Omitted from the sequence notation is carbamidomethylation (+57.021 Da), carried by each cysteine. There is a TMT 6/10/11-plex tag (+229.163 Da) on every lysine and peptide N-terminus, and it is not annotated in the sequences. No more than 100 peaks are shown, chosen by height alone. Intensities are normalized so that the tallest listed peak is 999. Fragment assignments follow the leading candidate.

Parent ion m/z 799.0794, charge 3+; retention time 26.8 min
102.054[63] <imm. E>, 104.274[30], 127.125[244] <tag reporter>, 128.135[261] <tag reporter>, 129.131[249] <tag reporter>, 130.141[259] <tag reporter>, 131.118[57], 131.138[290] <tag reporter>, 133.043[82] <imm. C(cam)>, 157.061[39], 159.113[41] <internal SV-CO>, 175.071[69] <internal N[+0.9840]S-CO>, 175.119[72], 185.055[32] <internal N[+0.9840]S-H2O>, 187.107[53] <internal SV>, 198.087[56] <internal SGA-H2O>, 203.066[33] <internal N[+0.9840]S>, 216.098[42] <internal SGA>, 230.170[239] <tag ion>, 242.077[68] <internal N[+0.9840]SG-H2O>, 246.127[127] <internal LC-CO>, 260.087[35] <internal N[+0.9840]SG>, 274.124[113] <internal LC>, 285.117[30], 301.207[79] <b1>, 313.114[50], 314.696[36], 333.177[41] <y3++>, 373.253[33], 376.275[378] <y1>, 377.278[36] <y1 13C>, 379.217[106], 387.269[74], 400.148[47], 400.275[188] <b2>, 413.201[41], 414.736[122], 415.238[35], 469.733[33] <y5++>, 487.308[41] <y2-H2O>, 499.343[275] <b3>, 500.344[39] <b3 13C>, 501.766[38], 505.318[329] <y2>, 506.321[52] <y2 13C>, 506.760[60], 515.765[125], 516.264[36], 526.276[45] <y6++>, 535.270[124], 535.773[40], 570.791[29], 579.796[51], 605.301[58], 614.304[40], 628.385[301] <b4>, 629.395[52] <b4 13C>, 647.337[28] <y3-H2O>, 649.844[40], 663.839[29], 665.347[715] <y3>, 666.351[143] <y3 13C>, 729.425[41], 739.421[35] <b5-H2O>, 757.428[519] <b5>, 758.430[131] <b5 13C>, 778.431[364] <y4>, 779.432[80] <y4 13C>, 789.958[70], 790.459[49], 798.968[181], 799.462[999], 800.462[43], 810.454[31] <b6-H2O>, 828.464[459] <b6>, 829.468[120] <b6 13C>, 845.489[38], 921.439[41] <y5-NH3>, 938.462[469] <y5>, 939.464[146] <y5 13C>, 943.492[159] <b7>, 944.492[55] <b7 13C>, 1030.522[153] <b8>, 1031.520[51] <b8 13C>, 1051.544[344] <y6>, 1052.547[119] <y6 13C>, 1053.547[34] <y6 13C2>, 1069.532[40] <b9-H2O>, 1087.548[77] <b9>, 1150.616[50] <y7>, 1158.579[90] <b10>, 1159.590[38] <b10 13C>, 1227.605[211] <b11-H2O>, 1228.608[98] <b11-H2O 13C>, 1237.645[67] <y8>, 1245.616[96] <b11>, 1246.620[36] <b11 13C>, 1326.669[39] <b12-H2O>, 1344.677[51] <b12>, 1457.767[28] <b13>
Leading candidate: AVVEEAN[+0.9840]SGASVLCLCEK (99%)
Mods: deamidation on N7
Precursor mass error: -0.5 ppm
Backbone bonds with an ion: 17 of 17

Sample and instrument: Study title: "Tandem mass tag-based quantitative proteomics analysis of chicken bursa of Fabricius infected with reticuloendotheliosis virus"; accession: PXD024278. The sample comes from Gallus gallus. Experimental condition: strain: specific-pathogen-free chicken; material: bursa of Fabricius; fraction: 5. Protease used: trypsin. Peptides were fragmented with HCD and the spectra were recorded on Q Exactive Plus.